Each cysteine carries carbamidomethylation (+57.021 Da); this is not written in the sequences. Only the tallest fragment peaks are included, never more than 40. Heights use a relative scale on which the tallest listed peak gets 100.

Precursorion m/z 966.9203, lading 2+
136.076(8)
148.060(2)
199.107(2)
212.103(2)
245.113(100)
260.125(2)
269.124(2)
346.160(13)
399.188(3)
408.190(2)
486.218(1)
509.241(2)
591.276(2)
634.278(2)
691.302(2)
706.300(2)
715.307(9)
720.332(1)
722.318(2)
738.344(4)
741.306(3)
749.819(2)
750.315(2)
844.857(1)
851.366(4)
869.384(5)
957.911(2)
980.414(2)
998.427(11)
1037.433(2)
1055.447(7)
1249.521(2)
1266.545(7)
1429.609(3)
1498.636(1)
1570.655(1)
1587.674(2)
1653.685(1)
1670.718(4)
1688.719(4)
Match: FPYTTQMEGPNYSATPE
P(correct): 99%
Modified residues: none; Formula: C86H121N19O30S; Precursor error: +0.7 ppm; Intensity explained: 90%; Cleavages seen: 11 of 16; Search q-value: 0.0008; Measured neutral mass: 1931.826 Da; Order not shown by the fragments: F1-Y3, T5-Q6, P10-N11, S13-A14
Assignments:
- y1, 148.060
- y2, 245.113
- y3, 346.160
- b3, 408.190
- b4, 509.241
- b6, 738.344
- b7, 869.384
- b8, 998.427
- b9, 1055.447
- b11, 1266.545
- b12, 1429.609
- b14, 1587.674
- b15, 1688.719
- y4-H2O, 399.188
- y5-H2O, 486.218
- b6-H2O, 720.332
- b7-H2O, 851.366
- b8-H2O, 980.414
- b9-H2O, 1037.433
- b11-NH3, 1249.521
- b13-H2O, 1498.636
- b14-NH3, 1570.655
- b15-H2O, 1670.718
- precursor-H2O++, 957.911
- int(TP), 199.107
- int(PN), 212.103
- int(SAT), 260.125
- int(GPN), 269.124
- int(PYTTQ), 591.276
- int(PNYSAT), 634.278
- int(PYTTQM), 722.318
- imm Y, 136.076

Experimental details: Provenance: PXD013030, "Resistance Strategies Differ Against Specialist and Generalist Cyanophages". Recorded for this sample: organism: Synechococcus; treatment: cyanophage infection. Digestion of the proteins employed trypsin. MS instrument: Q Exactive | fragmentation: HCD.